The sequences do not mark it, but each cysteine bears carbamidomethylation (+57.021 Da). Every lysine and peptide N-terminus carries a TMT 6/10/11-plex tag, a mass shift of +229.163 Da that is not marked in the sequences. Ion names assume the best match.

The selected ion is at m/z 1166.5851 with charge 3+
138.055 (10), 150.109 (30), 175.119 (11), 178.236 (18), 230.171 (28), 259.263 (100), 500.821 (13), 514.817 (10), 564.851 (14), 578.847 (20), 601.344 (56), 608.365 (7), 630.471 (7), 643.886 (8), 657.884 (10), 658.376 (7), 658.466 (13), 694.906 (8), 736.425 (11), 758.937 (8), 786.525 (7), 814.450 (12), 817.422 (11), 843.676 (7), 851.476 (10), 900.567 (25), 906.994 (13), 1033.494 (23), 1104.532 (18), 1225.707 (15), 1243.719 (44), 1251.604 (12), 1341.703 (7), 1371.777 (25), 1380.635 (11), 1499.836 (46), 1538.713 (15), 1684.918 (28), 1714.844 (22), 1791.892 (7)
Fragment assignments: 175.12 y1+, 601.34 y5+, 817.42 y7+, 1033.49 y9+, 1104.53 y10+, 1251.60 y11+, 1380.64 y12+, 1538.71 y14+, 1243.72 b7+, 657.88 b8++, 1371.78 b9+, 1499.84 b10+, 814.45 b11++, 1684.92 b12+, 906.99 b13++, 1225.71 b7-H2O+, 230.17 whole tag
Likeliest peptide: KQNQQSAAGQQGQFGTEFASETDAQQVR
ID confidence: 98%
Mods: only the fixed ones
Matched intensity: 51%
Bond coverage: 15 of 27
Organism: Bacillus subtilis
Observed mass: 3496.733 Da
Stretches of unproven order: K1-A7, G15-T16, S20-E21, T22-D23, A24-V27

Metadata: organism=Bacillus subtilis PY79. Recorded for this sample: strain: PY79; material: mature spores; extract: high pH reversed-phase peptide fraction; fraction: 3. The peptides result from digestion with trypsin. Acquisition was done on Orbitrap Fusion.